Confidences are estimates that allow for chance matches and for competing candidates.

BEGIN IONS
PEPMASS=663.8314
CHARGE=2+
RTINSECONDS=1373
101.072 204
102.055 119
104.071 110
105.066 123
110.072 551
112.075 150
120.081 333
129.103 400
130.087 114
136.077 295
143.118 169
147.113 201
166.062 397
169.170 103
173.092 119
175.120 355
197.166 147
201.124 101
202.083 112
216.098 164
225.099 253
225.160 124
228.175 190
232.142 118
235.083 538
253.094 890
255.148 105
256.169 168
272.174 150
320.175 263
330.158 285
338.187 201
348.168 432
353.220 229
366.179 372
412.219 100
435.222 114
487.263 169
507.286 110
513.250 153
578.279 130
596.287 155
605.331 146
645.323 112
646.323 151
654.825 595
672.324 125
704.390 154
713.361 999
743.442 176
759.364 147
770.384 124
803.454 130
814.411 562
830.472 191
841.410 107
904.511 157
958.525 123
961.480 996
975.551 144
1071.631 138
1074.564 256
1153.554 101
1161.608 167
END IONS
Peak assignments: y1 (175.120), y2 (272.174), y4 (487.263), y6 (713.361), y7 (814.411), y8 (961.480), y9 (1074.564), b1 (166.062), b2 (253.094), b3 (366.179), b4 (513.250), y2-NH3 (255.148), b2-H2O (235.083), b3-H2O (348.168), b5-H2O (596.287), a2 (225.099), a3 (338.187), precursor-H2O²⁺ (654.825), internal-SI (201.124), internal-TN (216.098), immonium E (102.055), immonium H (110.072), immonium F (120.081)
Match: [+27.9949]-HSIFTPETNPR (90%)
PTMs: formylation on the N-terminus
Elemental formula: C58H87N17O19
Calculated mass: 1325.6364 Da
Mass error: +8.9 ppm
Intensity explained: 58%
Residues whose order the peaks leave open: P6-E7, T8-N9

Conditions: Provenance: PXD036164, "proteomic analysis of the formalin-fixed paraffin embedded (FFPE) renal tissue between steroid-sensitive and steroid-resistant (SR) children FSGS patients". Material from Homo sapiens was analysed. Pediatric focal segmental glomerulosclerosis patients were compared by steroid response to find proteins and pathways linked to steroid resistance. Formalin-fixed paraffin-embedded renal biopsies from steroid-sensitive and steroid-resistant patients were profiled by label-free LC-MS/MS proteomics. Experimental condition: material: kidney biopsy, formalin-fixed paraffin-embedded; clinical group: focal segmental glomerulosclerosis (children). The protease here was trypsin. The peptide ions were fragmented by HCD; the mass spectrometer was Q Exactive HF.